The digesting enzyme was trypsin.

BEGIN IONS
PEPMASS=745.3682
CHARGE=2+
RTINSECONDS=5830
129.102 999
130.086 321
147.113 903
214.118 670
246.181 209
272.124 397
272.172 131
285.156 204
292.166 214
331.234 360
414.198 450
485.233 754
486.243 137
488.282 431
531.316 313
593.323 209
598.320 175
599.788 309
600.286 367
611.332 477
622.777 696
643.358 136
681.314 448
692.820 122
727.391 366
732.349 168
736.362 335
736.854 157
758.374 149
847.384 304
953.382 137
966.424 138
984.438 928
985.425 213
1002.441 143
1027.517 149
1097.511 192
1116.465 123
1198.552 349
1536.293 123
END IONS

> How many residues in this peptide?
It contains 12 residues.

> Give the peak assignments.
y1-H2O 129.102
y8 984.438
y1 147.113
b10++ 622.777
y11++ 681.314
y4 488.282
y10++ isotope 600.286
y10 1198.552
prec-H2O++ 736.362
y1-NH3 130.086
y10++ 599.788
y7 847.384
b2 292.166
b8-NH3 985.425
y2 246.181
y9 1097.511
y6 732.349
prec-NH3++ 736.854
b6 758.374
b8 1002.441
y8-H2O 966.424
b5 643.358

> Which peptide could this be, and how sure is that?
#1 KYTIHDEN[Deamidated]NQVK: confident, 99%

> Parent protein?
Small ribosomal subunit protein uS17 (rpsQ, P66449, Helicobacter pylori), residues 46 to 57.